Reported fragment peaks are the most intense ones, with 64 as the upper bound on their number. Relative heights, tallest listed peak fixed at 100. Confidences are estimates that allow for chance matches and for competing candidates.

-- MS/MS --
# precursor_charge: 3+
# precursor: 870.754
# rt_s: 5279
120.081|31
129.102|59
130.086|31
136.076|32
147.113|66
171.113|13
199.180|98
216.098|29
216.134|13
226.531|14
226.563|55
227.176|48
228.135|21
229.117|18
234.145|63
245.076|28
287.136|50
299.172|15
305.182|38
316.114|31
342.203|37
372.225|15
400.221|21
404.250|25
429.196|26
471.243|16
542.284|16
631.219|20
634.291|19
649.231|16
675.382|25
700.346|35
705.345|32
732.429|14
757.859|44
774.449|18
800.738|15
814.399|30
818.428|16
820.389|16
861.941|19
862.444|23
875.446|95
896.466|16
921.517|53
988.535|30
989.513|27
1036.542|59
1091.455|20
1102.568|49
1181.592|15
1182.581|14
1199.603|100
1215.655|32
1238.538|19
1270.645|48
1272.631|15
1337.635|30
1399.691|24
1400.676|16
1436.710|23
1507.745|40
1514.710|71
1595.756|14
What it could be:
  SGAAISM[+15.9949]PGMM[+15.9949]DTILNLGLNDETVK - about even
  SGAAISM[+15.9949]PGM[+15.9949]MDTILNLGLNDETVK - about even
Protein: Pyruvate, phosphate dikinase (Ferpe_0884, H9UBV4); Organism: Fervidobacterium pennivorans; Measured neutral mass: 2609.240 Da
Annotation, assuming the first: 875.446 [y8], 147.113 [y1], 129.102 [y1-H2O], 287.136 [b4], 1102.568 [y10], 705.345 [y6], 1215.655 [y11], 130.086 [y1-NH3], 988.535 [y9], 216.098 [b3], 400.221 [b5], 634.291 [b7], 818.428 [y7], 649.231 [int(PGMM[+15.9949]DT)], 372.225 [a5]

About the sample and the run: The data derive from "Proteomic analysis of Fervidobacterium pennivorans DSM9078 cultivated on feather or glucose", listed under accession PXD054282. The sample under study is from Fervidobacterium pennivorans DSM 9078. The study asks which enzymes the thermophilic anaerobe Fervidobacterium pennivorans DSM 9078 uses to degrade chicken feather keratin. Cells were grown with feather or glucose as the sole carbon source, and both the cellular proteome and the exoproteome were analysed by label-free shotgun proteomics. The sample: strain: DSM 9078; genome: CP003260. The digest was prepared with trypsin. Spectra from Orbitrap Exploris 480.